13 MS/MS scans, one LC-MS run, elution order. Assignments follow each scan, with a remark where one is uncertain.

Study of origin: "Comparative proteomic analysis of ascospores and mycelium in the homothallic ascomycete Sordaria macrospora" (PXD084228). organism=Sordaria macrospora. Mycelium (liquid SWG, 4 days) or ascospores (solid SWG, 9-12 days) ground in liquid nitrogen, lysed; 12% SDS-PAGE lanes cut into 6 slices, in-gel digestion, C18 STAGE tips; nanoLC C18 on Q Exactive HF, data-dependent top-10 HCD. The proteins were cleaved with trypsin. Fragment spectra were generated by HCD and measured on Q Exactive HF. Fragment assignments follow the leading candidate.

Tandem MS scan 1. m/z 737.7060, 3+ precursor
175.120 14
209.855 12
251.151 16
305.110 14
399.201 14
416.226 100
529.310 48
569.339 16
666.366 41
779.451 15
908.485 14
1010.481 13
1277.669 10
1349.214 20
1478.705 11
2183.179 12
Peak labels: 175.120 is y1 | 251.151 is int LH | 399.201 is y4-NH3 | 416.226 is y4 | 529.310 is y5 | 569.339 is b6 | 666.366 is y6 | 779.451 is y7 | 908.485 is y8 | 1010.481 is b9 | 1478.705 is y12
Rank 1: KGVNAVYYDEYELHLPSGR with an M+1 precursor (confidence 99%)
Share of listed intensity explained: 82% | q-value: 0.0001 | Protein: C2H2-type domain-containing protein (SMACR_01085, A0A8S8ZZ38)

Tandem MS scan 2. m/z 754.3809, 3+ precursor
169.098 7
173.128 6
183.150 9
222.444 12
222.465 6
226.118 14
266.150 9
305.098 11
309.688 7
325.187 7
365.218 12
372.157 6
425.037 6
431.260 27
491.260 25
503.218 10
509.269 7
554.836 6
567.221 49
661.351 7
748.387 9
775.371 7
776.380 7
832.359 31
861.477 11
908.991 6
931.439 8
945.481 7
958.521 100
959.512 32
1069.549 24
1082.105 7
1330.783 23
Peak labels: 169.098 is int AP | 226.118 is int QP | 266.150 is int APP | 325.187 is int VQP | 365.218 is int PPAV | 431.260 is y4 | 509.269 is int PPAVGS | 567.221 is b5 | 661.351 is y6 | 748.387 is y7 | 832.359 is b8 | 861.477 is y8 | 931.439 is b9 | 958.521 is y9 | 1069.549 is y10-NH3
Rank 1: M[Oxidation]SFNAPPAVGSVQPLSTEGQVK with an M+1 precursor (confidence 90%)
Share of listed intensity explained: 63% | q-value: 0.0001 | Protein: Uncharacterized protein (SMACR_01844, A0A8S9A3L2)

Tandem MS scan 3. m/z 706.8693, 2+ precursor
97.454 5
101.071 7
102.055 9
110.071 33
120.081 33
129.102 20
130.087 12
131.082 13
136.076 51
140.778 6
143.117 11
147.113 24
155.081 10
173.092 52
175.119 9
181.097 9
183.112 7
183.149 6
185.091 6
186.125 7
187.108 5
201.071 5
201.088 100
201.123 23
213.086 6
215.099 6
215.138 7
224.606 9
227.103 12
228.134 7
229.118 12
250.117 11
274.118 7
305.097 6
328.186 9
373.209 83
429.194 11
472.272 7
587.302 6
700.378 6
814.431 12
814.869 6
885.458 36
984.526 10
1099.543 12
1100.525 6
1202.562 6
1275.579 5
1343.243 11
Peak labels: 102.055 is imm E | 129.102 is y1-H2O | 130.087 is y1-NH3 | 147.113 is y1 | 173.092 is a2 | 201.088 is b2 | 201.123 is int LD-CO | 215.099 is int DV | 227.103 is int PE | 228.134 is int NL | 229.118 is int LD | 328.186 is int LDV | 373.209 is y3 | 429.194 is b4 | 472.272 is y4 | 587.302 is y5 | 700.378 is y6 | 814.431 is y7 | 885.458 is y8 | 984.526 is y9 | 1099.543 is y10
Rank 1: AELDVANLS[Formyl]VPEK (confidence 90%)
Share of listed intensity explained: 61% | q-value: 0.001 | Protein: Valine--tRNA ligase, mitochondrial (SMACR_05409, A0A8S8ZMW2)

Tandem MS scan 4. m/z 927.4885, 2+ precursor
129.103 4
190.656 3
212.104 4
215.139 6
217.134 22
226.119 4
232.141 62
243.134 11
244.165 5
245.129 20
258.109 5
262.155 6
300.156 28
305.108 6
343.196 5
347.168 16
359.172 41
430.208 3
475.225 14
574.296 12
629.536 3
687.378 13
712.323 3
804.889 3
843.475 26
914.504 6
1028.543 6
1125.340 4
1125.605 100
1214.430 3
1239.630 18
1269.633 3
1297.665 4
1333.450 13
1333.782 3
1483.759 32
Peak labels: 212.104 is int NP | 215.139 is a2 | 217.134 is int PF-CO | 226.119 is int GAP | 232.141 is y2 | 243.134 is b2 | 245.129 is int PF | 258.109 is int EGA | 300.156 is b3 | 347.168 is y3 | 359.172 is int PFN | 430.208 is int APFN | 475.225 is y4 | 574.296 is y5 | 687.378 is y6 | 712.323 is b7-NH3 | 843.475 is y8 | 914.504 is y9 | 1028.543 is y10 | 1125.605 is y11 | 1239.630 is y12 | 1483.759 is y14
Rank 1: LEGAPFNPNAGVIVQN[Deamidated]GR (confidence 99%)
Share of listed intensity explained: 87% | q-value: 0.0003 | Protein: SOM1 protein (SMACR_07653, A0A8S8ZEI5)

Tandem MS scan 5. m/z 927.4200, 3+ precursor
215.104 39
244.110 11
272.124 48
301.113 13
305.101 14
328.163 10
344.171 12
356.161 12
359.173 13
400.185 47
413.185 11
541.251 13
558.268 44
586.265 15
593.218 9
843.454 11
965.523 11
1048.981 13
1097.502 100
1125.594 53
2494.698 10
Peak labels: 215.104 is b2 | 244.110 is int GW | 272.124 is b3 | 400.185 is b5 | 558.268 is a6 | 586.265 is b6 | 1048.981 is y19++ | 1097.502 is y20++
Rank 1: DVGAGWPGNNSTDEEREISGGEVFTR with an M+1 precursor (confidence 60%); alternatively other (confidence 40%)

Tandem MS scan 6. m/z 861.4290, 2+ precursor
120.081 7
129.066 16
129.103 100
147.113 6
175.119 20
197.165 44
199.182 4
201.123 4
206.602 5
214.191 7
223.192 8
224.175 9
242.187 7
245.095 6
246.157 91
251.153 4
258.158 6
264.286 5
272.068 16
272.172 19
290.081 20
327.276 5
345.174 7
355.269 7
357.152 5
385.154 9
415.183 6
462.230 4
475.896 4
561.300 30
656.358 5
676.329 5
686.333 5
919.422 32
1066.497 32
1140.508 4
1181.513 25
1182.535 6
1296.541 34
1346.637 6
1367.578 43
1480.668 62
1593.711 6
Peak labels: 175.119 is y1 | 214.191 is a2 | 224.175 is b2-H2O | 242.187 is b2 | 327.276 is a3 | 355.269 is b3 | 1367.578 is y11 | 1480.668 is y12 | 1593.711 is y13
Rank 1: KLLMALN[Deamidated]EC[Carbamidomethyl]TEWGR (confidence 40%); alternatively other (confidence 60%)

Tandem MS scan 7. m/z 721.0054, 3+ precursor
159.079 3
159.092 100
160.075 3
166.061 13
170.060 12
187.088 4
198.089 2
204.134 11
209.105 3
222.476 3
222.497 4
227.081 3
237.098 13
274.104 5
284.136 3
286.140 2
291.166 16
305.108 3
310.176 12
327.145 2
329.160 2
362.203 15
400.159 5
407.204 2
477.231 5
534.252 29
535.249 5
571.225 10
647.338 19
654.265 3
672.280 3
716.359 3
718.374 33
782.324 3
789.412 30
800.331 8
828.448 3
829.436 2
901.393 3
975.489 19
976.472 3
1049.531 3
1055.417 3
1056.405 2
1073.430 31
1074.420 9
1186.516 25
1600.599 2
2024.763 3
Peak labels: 159.092 is imm W | 166.061 is b1 | 204.134 is y2 | 209.105 is a2 | 237.098 is b2 | 274.104 is int TGD | 286.140 is int GDL | 291.166 is y3 | 329.160 is int WAA | 362.203 is y4 | 400.159 is b3 | 477.231 is y5 | 534.252 is y6 | 571.225 is b5 | 647.338 is y7 | 654.265 is b6-H2O | 672.280 is b6 | 718.374 is y8 | 782.324 is b7-H2O | 789.412 is y9 | 800.331 is b7 | 975.489 is y10 | 1055.417 is b10-H2O | 1056.405 is b10-NH3 | 1073.430 is b10 | 1186.516 is b11
Rank 1: [Formyl]-HAYGNTQTGDLWAALGDASGK (confidence 75%); alternatively other (confidence 25%)

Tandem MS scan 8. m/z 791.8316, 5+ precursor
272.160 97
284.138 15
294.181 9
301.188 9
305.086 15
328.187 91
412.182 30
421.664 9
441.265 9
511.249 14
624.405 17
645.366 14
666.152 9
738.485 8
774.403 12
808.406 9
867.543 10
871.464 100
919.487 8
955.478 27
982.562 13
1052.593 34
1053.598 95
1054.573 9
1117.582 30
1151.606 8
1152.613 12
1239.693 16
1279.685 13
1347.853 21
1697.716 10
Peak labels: 272.160 is int TGL | 328.187 is b3 | 441.265 is b4 | 645.366 is y6 | 774.403 is y7 | 871.464 is y8 | 919.487 is y16++ | 1117.582 is y19++ | 1279.685 is y22++
Rank 1: VDILPTGLDDKVEPVKPWLPRPPNEYIPEAQASLR with an M+2 precursor (confidence 60%); alternatively other (confidence 40%)

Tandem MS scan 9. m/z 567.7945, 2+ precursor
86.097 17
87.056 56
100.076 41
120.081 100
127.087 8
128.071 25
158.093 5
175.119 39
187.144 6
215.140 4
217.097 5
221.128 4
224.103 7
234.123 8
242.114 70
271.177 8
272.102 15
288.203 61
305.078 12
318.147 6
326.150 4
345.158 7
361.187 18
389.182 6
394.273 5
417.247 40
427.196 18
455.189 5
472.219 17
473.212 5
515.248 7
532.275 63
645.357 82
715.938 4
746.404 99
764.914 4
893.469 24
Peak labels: 86.097 is imm L/I | 87.056 is imm N | 100.076 is a1 | 120.081 is imm F | 128.071 is b1 | 158.093 is y1-NH3 | 175.119 is y1 | 187.144 is int TI-CO | 215.140 is int TI | 224.103 is b2-H2O | 242.114 is b2 | 271.177 is y2-NH3 | 288.203 is y2 | 361.187 is a3 | 389.182 is b3 | 417.247 is y3 | 472.219 is b4-H2O | 515.248 is y4-NH3 | 532.275 is y4 | 645.357 is y5 | 746.404 is y6 | 893.469 is y7
Rank 1: [Formyl]-VNFTIDEIR (confidence 90%)
Share of listed intensity explained: 88% | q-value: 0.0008 | Protein: Elongation factor 2 (SMACR_00852, A0A8S9A7J5)

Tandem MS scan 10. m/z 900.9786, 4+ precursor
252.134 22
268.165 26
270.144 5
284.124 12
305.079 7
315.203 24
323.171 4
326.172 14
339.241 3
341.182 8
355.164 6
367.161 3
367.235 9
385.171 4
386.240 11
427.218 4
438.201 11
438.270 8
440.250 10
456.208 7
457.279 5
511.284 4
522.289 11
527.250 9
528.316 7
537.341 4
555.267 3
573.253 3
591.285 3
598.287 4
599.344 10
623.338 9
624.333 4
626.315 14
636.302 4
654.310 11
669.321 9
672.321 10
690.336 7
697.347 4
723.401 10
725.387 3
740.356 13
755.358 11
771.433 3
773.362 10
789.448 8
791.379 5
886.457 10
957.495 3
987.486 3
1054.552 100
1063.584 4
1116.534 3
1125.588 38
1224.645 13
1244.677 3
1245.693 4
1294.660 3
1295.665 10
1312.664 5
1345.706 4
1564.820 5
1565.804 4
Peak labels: 252.134 is int PAT-H2O | 268.165 is int PVA | 270.144 is int PAT | 284.124 is int ADP | 315.203 is y3 | 326.172 is int PVE | 341.182 is int PATA | 355.164 is int ADPA | 367.235 is int VPVA | 385.171 is int DPAT | 386.240 is y4 | 427.218 is int TPVE | 438.270 is int PVAVA | 440.250 is y5-NH3 | 456.208 is int PADTA | 457.279 is y5 | 511.284 is y6-NH3 | 522.289 is int PVEPV | 528.316 is y6 | 537.341 is int PVAVAV | 573.253 is b6-H2O | 599.344 is y7 | 672.321 is b7-H2O | 690.336 is b7 | 725.387 is y17-H2O++ | 771.433 is y9 | 773.362 is b8-H2O | 791.379 is b8 | 886.457 is y10 | 957.495 is y11 | 987.486 is b10 | 1054.552 is y12 | 1116.534 is b11 | 1125.588 is y13 | 1224.645 is y14 | 1294.660 is b13-H2O | 1295.665 is b13-H2O isotope | 1312.664 is b13 | 1564.820 is y18
Rank 1: AESTTTVTPVEPVPVAVAVADPATAVAPADTAAAAAPAK with an M+2 precursor (confidence 90%)
Share of listed intensity explained: 73% | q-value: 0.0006 | Protein: MICOS complex subunit MIC60 (SMACR_01581, A0A8S9A589)

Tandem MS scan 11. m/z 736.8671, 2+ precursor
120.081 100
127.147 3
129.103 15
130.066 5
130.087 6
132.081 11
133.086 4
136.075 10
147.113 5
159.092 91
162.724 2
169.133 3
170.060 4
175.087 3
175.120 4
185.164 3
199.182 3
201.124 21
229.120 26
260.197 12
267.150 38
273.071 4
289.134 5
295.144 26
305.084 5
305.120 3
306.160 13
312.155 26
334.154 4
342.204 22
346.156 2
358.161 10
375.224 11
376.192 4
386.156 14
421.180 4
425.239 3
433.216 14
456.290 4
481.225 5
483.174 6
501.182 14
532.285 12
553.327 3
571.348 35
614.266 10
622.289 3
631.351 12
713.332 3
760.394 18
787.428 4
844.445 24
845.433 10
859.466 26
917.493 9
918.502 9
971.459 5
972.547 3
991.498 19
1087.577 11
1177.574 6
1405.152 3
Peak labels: 175.120 is y1 | 273.071 is b2 | 342.204 is int IDI | 358.161 is a3 | 376.192 is y4 | 386.156 is b3 | 433.216 is y5 | 483.174 is b4-H2O | 501.182 is b4 | 532.285 is y6 | 614.266 is b5 | 631.351 is y7 | 713.332 is b6 | 760.394 is y8 | 859.466 is y9 | 972.547 is y10 | 1087.577 is y11
Rank 1: [Formyl]-EDIDIVEVVGGGSR (confidence 90%)
Share of listed intensity explained: 23% | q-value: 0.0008 | Protein: Heat shock protein Hsp88 (SMACR_01721, A0A8S8ZYJ1)

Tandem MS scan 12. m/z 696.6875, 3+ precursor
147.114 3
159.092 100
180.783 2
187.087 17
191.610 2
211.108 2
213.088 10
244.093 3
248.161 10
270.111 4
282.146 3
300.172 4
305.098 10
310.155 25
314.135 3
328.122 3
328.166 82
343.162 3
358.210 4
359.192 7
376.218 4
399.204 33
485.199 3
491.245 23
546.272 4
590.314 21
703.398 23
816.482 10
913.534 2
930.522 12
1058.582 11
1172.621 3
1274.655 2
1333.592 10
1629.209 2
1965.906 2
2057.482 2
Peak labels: 147.114 is y1 | 159.092 is imm W | 213.088 is int PD | 244.093 is int DQ | 248.161 is y2 | 270.111 is int GPD | 300.172 is a2 | 310.155 is b2-H2O | 314.135 is int PDT | 328.166 is b2 | 343.162 is int VDQ | 358.210 is y3-H2O | 359.192 is y3-NH3 | 376.218 is y3 | 399.204 is b3 | 485.199 is int PDTNG | 491.245 is y4 | 546.272 is b4 | 590.314 is y5 | 703.398 is y6 | 816.482 is y7 | 930.522 is y8 | 1058.582 is y10 | 1172.621 is y11
Rank 1: [Formyl]-IWAFGPDTNGANLLVDQTK (confidence 85%); alternatively other (confidence 15%)
Share of listed intensity explained: 87% | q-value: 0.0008 | Protein: Elongation factor 2 (SMACR_00852, A0A8S9A7J5)

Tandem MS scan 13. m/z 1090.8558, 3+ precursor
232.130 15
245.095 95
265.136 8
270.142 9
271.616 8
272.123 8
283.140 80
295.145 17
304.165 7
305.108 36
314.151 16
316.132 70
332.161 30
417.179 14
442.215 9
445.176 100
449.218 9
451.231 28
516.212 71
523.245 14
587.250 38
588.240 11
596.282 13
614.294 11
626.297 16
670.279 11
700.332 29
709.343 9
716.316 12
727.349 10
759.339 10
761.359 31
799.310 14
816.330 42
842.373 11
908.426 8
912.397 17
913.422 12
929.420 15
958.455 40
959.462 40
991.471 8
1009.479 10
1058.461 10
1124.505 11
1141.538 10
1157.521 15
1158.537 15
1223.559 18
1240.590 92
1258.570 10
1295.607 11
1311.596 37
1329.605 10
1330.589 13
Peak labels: 232.130 is y2 | 270.142 is int TAP | 272.123 is int AEA | 283.140 is int PGQ | 316.132 is int APM[Oxidation] | 417.179 is int TAPM[Oxidation] | 516.212 is int PM[Oxidation]AEA | 799.310 is b8-NH3 | 816.330 is b8 | 929.420 is b9 | 958.455 is y8 | 959.462 is y8 isotope | 1058.461 is b10 | 1157.521 is b11 | 1223.559 is y11-NH3 | 1240.590 is y11 | 1258.570 is b12 | 1311.596 is b13-H2O | 1329.605 is b13
Rank 1: DLTNGGEEIEVTAPM[Oxidation]AEAALPGQPSFFFTNV with an M+2 precursor (confidence 90%)
Share of listed intensity explained: 47% | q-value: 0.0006 | Protein: leucine--tRNA ligase (SMACR_08166, A0A8S8ZKG9)